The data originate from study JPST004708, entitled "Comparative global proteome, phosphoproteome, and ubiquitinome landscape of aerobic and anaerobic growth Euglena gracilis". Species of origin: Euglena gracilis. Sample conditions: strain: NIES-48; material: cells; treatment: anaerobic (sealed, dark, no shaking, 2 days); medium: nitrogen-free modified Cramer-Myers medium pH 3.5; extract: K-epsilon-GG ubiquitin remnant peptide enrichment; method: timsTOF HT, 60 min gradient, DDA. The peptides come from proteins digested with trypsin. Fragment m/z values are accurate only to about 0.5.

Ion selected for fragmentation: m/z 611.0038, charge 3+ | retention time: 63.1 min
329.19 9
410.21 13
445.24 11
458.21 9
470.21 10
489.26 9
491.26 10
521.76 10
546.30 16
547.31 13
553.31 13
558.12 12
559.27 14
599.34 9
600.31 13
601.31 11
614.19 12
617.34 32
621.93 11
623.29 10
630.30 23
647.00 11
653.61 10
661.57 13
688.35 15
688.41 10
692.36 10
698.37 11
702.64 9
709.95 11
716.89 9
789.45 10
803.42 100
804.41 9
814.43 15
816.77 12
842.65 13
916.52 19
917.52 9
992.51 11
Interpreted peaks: 445.24 (y4+) | 546.30 (y5+ +T) | 617.34 (y6+ +A) | 803.42 (y7+ +W) | 916.52 (y8+ +L) | 559.27 (b6+) | 630.30 (b7+ +A) | 458.21 (b10++ +IAT) | 600.31 (y6-NH3+) | 814.43 (b9+ or b16++) | 804.41 (y7+ M+1) | 917.52 (y8+ M+1)
Proposed peptides:
  AAMATLAIATLWATLQGK (0.90)
Precursor error: -9.7 ppm | Protein match: Ferrochelatase (F5BT26) | Residues: 353-370 | Residues whose order the peaks leave open: A1-L6, I8-T10, L15-K18